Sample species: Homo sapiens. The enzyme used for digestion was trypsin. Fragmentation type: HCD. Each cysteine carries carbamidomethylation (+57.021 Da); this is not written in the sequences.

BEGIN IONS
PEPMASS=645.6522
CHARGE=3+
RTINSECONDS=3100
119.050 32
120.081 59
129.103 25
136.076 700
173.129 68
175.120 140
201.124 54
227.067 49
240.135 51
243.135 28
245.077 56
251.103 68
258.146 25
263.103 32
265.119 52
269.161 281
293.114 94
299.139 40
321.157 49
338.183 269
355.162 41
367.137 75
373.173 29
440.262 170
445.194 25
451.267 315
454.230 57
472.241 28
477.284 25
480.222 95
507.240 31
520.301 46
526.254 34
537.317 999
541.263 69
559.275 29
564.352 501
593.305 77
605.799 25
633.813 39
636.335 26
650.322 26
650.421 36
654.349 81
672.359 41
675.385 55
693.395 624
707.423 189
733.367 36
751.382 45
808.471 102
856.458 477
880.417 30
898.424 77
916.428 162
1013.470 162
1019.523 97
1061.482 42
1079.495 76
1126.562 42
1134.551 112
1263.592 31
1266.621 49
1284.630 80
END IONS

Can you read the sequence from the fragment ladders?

The uncharged mass of the precursor at m/z 645.6522 (3+) is 1933.935 Da.

y ions in order from the C-terminus, measured from water plus a proton (19.018):
y1 175.120: +156.102 = R
y2 338.183: +163.063 = Y
y3 451.267: +113.084 = L/I
y4 564.352: +113.085 = L/I
y5 693.395: +129.043 = E
y6 856.458: +163.063 = Y
y7 1019.523: +163.065 = Y
y8 1134.551: +115.028 = D
y9 1263.592: +129.041 = E
MH+ exceeds the last y ion by 671.35, corresponding to a gap, not read here

Starting from a proton (1.007), the b series reads from the N-terminus:
b2 258.146: +257.139 = perhaps E + K, or R + T (order unknown)
b3 373.173: +115.027 = possibly D
b4 472.241: +99.068 = V
b5 559.275: +87.034 = S
b6 672.359: +113.084 = L/I
b8 916.428: +244.069 = perhaps D + E, or M(+15.99) + P (order unknown)
b9 1079.495: +163.067 = Y

That gives (257.139 Da)(115.027 Da)VSLEDYYELLYR; these steps do not settle the rest. Each L may be isoleucine.

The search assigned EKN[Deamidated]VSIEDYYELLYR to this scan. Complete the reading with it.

257.139: EK, 257.138 by calculation
115.027: N[Deamidated], 115.027 by calculation
Calculated mass 1933.931 Da; observed 1933.935 Da.

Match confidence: 99%
Fragment assignments: 175.12 = y1 +R, 338.18 = y2 +Y, 451.27 = y3 +L, 564.35 = y4 +L, 693.40 = y5 +E, 856.46 = y6 +Y, 1019.52 = y7 +Y, 1134.55 = y8 +D, 1263.59 = y9 +E, 258.15 = b2 +EK, 373.17 = b3 +N[Deamidated], 472.24 = b4 +V, 559.28 = b5 +S, 672.36 = b6 +I, 916.43 = b8 +ED, 1079.50 = b9 +Y, 321.16 = y2-NH3, 675.39 = y5-H2O, 240.14 = b2-H2O, 355.16 = b3-H2O, 454.23 = b4-H2O, 541.26 = b5-H2O, 654.35 = b6-H2O, 898.42 = b8-H2O, 1061.48 = b9-H2O, 173.13 = internal SI-CO, 201.12 = internal SI, 227.07 = internal ED-H2O, 243.14 = internal IE, 245.08 = internal ED, 265.12 = internal YE-CO, 293.11 = internal YE, 445.19 = internal SIED, 136.08 = Imm-Y